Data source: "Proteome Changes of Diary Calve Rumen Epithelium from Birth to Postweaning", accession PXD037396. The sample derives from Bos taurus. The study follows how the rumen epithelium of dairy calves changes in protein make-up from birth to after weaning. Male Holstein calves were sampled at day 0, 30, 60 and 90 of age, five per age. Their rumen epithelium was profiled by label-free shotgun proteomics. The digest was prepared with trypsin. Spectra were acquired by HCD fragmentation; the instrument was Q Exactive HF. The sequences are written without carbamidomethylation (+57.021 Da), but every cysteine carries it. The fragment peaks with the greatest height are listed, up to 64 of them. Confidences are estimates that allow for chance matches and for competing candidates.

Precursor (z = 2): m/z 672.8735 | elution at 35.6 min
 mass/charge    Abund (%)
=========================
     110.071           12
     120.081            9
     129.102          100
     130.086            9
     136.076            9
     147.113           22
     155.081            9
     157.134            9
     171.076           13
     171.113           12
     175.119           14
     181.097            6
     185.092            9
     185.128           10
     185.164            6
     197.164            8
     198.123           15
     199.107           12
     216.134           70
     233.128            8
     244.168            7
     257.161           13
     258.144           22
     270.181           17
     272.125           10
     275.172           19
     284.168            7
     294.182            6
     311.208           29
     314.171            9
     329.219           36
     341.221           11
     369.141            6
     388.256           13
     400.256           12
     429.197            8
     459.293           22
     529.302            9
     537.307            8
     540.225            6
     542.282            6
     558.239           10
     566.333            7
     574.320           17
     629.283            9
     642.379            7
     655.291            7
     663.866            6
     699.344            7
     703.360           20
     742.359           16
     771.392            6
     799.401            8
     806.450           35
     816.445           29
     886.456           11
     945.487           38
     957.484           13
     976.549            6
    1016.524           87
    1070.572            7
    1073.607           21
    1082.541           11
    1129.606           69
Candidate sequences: {"SKLAELEDALQK": "99%"}
Modifications: none; Monoisotopic mass: 1343.7296 Da; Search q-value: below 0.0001; Organism: Bos taurus; Order not shown by the fragments: S1-K2
Assignments:
129.102 y1-18
130.086 y1-17
147.113 y1
157.134 int. LA-28
185.128 int. LA
198.123 b2-18
199.107 b2-17
216.134 b2
257.161 y2-18
258.144 y2-17
275.172 y2
311.208 b3-18
314.171 int. LAE
329.219 b3
388.256 y3
400.256 b4
429.197 int. LEDA
459.293 y4
529.302 b5
574.320 y5
642.379 b6
663.866 prec-18(2+)
703.360 y6
816.445 y7
886.456 b8
945.487 y8
957.484 b9
1016.524 y9
1070.572 b10
1129.606 y10